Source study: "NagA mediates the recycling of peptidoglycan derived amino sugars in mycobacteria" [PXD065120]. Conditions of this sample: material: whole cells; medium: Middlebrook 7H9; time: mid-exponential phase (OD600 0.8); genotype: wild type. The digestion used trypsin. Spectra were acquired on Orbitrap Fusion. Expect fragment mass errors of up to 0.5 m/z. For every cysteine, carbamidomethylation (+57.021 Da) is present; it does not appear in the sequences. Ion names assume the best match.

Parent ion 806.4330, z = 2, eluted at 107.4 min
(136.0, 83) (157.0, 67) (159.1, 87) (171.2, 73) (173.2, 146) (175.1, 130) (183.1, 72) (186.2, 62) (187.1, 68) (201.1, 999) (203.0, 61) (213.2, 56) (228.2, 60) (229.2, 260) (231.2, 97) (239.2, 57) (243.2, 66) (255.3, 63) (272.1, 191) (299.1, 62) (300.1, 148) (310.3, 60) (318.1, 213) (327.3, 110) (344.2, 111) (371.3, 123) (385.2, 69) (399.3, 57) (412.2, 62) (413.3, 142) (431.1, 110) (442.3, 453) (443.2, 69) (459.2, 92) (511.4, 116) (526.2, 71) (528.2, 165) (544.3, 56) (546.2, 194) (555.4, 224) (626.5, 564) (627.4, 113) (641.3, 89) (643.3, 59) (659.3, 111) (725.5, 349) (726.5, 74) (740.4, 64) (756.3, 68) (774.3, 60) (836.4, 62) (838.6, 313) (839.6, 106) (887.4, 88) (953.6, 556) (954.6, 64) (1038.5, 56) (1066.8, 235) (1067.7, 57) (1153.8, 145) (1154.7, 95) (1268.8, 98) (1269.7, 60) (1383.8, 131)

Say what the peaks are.
201.1 is a2, 229.2 is b2, 255.3 is y2-NH3, 272.1 is y2, 344.2 is b3, 371.3 is y3, 442.3 is y4, 443.2 is y4 M+1, 459.2 is b4, 528.2 is b5-H2O, 546.2 is b5, 555.4 is y5, 626.5 is y6, 627.4 is y6 M+1, 641.3 is b6-H2O, 659.3 is b6, 725.5 is y7, 726.5 is y7 M+1, 756.3 is b7-H2O, 774.3 is b7, 838.6 is y8, 839.6 is y8 M+1, 887.4 is b8, 953.6 is y9, 954.6 is y9 M+1, 1066.8 is y10, 1067.7 is y10 M+1, 1153.8 is y11, 1154.7 is y11 M+1, 1268.8 is y12, 1269.7 is y12 M+1, 1383.8 is y13

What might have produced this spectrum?
DIDDSLDLVAIAVRP (prob. 0.99)

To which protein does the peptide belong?
Probable S-adenosylmethionine-dependent methyltransferase MSMEG_2350/MSMEI_2290 (MSMEG_2350, A0QUV5), residues 243 to 257.

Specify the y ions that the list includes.
y2, y3, y4, y5, y6, y7, y8, y9, y10, y11, y12 and y13.

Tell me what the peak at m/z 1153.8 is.
The ion observed at m/z 1153.8 is y11. It represents the last 11 residues (SLDLVAIAVRP), charge 1+.